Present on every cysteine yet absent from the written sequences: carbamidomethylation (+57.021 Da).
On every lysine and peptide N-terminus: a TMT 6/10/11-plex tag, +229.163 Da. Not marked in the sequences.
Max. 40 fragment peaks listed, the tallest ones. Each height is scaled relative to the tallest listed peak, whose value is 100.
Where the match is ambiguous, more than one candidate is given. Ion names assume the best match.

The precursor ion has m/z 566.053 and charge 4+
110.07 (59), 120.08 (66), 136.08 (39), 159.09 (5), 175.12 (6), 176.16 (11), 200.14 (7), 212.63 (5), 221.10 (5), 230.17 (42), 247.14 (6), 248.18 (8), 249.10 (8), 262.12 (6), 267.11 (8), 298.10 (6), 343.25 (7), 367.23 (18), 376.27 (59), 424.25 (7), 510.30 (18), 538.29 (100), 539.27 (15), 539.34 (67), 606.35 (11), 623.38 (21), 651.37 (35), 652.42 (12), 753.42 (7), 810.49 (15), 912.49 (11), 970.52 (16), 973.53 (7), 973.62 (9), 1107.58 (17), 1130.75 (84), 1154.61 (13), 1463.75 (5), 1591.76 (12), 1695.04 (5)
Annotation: y1 +K at 376.27, y2 +Y at 539.34, y3 +I at 652.42, y5 +GT at 810.49, y6 +C at 970.52, y7 +H at 1107.58, y10 +NIQ[Deamidated] at 1463.75, b1 +H at 367.23, b2 +G at 424.25, b2++ at 212.63, b3 +N at 538.29, b4 +L at 651.37, b6 +FN at 912.49, b8 +IQ[Deamidated] at 1154.61, b12-H2O at 1591.76, a3 at 510.30, a4 at 623.38, internal FN at 262.12, internal Q[Deamidated]H at 267.11, internal HC at 298.10, immonium H at 110.07, immonium F at 120.08, immonium Y at 136.08, tag ion at 230.17
Possible identities:
  HGNLFNIQ[Deamidated]HCGTIYK | 90%
  HGNLFN[Deamidated]IQHCGTIYK | 5%
Formula: C96[13C]8H159N25[15N]2O27S; Monoisotopic mass: 2260.1829 Da; Intensity explained: 77%; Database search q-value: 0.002; Protein: Propionyl-CoA carboxylase alpha chain, mitochondrial (NEMVEDRAFT_v1g171935, A7SLP5); Organism: Nematostella vectensis

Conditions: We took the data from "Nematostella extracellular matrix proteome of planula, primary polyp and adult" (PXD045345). The sample material stems from Nematostella vectensis. Recorded for this sample: material: decellularized mesoglea (extracellular matrix). The digesting enzyme was trypsin. Measurements were performed with Q Exactive as the instrument.